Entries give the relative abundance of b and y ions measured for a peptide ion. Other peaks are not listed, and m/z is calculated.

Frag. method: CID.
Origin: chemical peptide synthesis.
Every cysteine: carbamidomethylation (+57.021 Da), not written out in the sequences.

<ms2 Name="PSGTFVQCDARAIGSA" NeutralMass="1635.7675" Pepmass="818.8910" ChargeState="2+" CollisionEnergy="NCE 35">
<mass>343.161 347.193 418.230 460.716 490.230 524.746 574.331 589.298 610.280 645.368 647.814 698.338 702.340 717.357 726.849 730.851 760.395 770.365 774.367 877.387 920.425 992.414 1048.484 1063.451 1147.552 1219.552 1290.590 1294.621 1395.669 1403.674 1452.690 1539.722</mass>
<intensity>4 1 2 1 7 3 14 19 13 100 4 2 79 15 5 30 28 6 52 4 40 33 52 5 28 13 10 12 2 2 6 2</intensity>
<annotation>"b4" "y4" "y5" "y9^2" "b5" "y10^2" "y6" "b6" "b11^2" "y7" "y12^2" "y13^2" "b13^2" "b7" "y14^2" "b14^2" "y8" "y15^2" "b15^2" "b8" "y9" "b9" "y10" "b10" "y11" "b11" "b12" "y12" "y13" "b13" "y14" "y15"</annotation>
</ms2>

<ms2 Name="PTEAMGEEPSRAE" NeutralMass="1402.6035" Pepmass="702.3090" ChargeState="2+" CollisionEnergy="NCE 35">
<mass>328.150 375.199 399.187 462.231 503.219 530.228 538.737 559.283 587.249 593.264 603.259 628.782 653.783 688.326 716.292 817.369 845.335 874.390 942.387 1005.431 1029.419 1076.468 1185.521 1205.510 1256.558 1306.558</mass>
<intensity>9 4 24 6 2 22 2 100 10 34 1 47 9 47 9 17 35 97 3 40 2 20 3 17 2 5</intensity>
<annotation>"b3" "y3" "b4" "y4" "y9^2" "b5" "y10^2" "y5" "b6" "b11^2" "y11^2" "b12^2" "y12^2" "y6" "b7" "y7" "b8" "y8" "b9" "y9" "b10" "y10" "b11" "y11" "b12" "y12"</annotation>
</ms2>

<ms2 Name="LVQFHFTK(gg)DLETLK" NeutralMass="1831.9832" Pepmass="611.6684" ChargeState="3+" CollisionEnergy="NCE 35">
<mass>213.160 260.197 341.218 361.245 480.772 488.287 490.287 531.295 558.303 603.371 604.830 625.346 672.359 673.359 718.398 736.880 746.893 772.414 787.404 810.923 843.946 860.457 873.462 960.536 1061.584 1208.652</mass>
<intensity>15 1 5 3 8 3 6 4 12 13 4 1 3 20 15 4 32 2 2 100 6 15 4 3 2 2</intensity>
<annotation>"b2" "y2" "b3" "y3" "y7^2" "b4" "y4" "y8^2" "b8^2" "y5" "y9^2" "b5" "b10^2" "y10^2" "y6" "b11^2" "y11^2" "b6" "b12^2" "y12^2" "b13^2" "y13^2" "b7" "y7" "y8" "y9"</annotation>
</ms2>

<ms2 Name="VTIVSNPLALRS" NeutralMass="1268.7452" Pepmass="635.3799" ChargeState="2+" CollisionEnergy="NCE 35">
<mass>201.123 262.151 314.207 375.235 385.730 413.276 429.246 446.272 478.780 500.308 535.322 559.356 582.859 585.846 614.351 656.409 770.452 824.488 857.484 895.525 956.552 1008.609 1069.636 1170.684</mass>
<intensity>3 17 9 19 11 18 1 21 5 7 36 4 67 6 18 88 41 6 100 8 45 12 19 1</intensity>
<annotation>"b2" "y2" "b3" "y3" "y7^2" "b4" "y8^2" "y4" "y9^2" "b5" "y10^2" "y5" "b11^2" "y11^2" "b6" "y6" "y7" "b8" "y8" "b9" "y9" "b10" "y10" "y11"</annotation>
</ms2>

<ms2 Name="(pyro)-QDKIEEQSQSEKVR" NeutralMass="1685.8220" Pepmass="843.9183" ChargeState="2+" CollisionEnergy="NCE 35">
<mass>274.187 355.161 402.282 468.245 531.325 535.243 545.778 578.759 597.288 610.299 618.357 643.281 666.841 707.328 726.330 730.889 746.416 756.862 833.448 854.389 941.421 961.506 1069.480 1090.549 1156.512 1219.591 1285.554 1332.675 1413.649 1512.718</mass>
<intensity>5 7 19 34 10 2 1 2 17 6 38 1 19 2 13 100 20 2 52 5 3 75 6 89 2 88 7 14 7 12</intensity>
<annotation>"y2" "b3" "y3" "b4" "y4" "b9^2" "y9^2" "b10^2" "b5" "y10^2" "y5" "b11^2" "y11^2" "b12^2" "b6" "y12^2" "y6" "b13^2" "y7" "b7" "b8" "y8" "b9" "y9" "b10" "y10" "b11" "y11" "b12" "b13"</annotation>
</ms2>

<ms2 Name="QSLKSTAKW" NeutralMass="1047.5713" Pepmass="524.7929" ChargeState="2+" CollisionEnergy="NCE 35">
<mass>205.097 417.248 422.748 592.309 716.394 833.488 844.489</mass>
<intensity>67 67 100 67 67 33 100</intensity>
<annotation>"y1" "y7^2" "b8^2" "y5" "b7" "y7" "b8"</annotation>
</ms2>

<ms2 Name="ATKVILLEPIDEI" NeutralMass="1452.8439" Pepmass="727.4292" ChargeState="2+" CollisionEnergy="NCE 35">
<mass>376.171 400.255 483.305 513.340 539.847 586.308 626.424 641.387 661.882 715.351 739.508 828.435 868.550 941.519 1054.603 1078.687 1153.672 1193.714 1322.757</mass>
<intensity>5 5 1 24 4 89 27 3 20 82 100 18 75 29 4 14 4 6 2</intensity>
<annotation>"y3" "b4" "b9^2" "b5" "b10^2" "y5" "b6" "y11^2" "b12^2" "y6" "b7" "y7" "b8" "y8" "y9" "b10" "y10" "b11" "b12"</annotation>
</ms2>

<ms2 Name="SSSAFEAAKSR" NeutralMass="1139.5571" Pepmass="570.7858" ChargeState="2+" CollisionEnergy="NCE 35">
<mass>175.119 262.151 331.185 333.140 390.246 404.719 440.238 461.283 480.209 483.730 527.270 532.320 609.251 661.363 680.289 751.326 808.431 879.468 966.500</mass>
<intensity>6 24 2 6 26 15 35 40 7 100 23 75 4 87 5 6 81 26 20</intensity>
<annotation>"y1" "y2" "y6^2" "b4" "y3" "y7^2" "y8^2" "y4" "b5" "b10^2" "y10^2" "y5" "b6" "y6" "b7" "b8" "y7" "y8" "y9"</annotation>
</ms2>

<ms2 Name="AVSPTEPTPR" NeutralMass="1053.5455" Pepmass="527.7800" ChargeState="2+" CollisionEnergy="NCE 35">
<mass>171.113 258.145 272.172 399.211 442.727 470.272 585.288 599.315 700.362 797.415 884.447</mass>
<intensity>5 10 1 48 100 17 9 2 2 27 28</intensity>
<annotation>"b2" "b3" "y2" "y7^2" "y8^2" "y4" "b6" "y5" "y6" "y7" "y8"</annotation>
</ms2>

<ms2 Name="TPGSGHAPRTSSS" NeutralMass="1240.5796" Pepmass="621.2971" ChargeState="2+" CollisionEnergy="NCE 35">
<mass>343.161 400.183 421.709 431.220 450.220 493.736 522.247 525.260 537.242 568.776 570.773 608.279 634.315 705.331 842.411 861.433 899.433 986.465 1043.486</mass>
<intensity>1 1 7 1 4 14 100 6 8 18 38 14 49 32 13 1 10 9 8</intensity>
<annotation>"b4" "b5" "y8^2" "b9^2" "y9^2" "y10^2" "y11^2" "b11^2" "b6" "b12^2" "y12^2" "b7" "y6" "b8" "y8" "b9" "y9" "y10" "y11"</annotation>
</ms2>

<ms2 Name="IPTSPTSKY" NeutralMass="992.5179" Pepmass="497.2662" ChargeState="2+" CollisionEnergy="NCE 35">
<mass>182.081 211.144 298.158 310.176 312.192 341.674 392.198 397.208 399.224 406.729 440.724 595.309 597.324 682.341 684.356 783.388 812.451 880.441</mass>
<intensity>16 8 11 6 5 2 7 14 6 31 100 18 3 11 5 21 15 8</intensity>
<annotation>"y1" "b2" "y5^2" "y2" "b3" "y6^2" "y7^2" "y3" "b4" "b8^2" "y8^2" "y5" "b6" "y6" "b7" "y7" "b8" "y8"</annotation>
</ms2>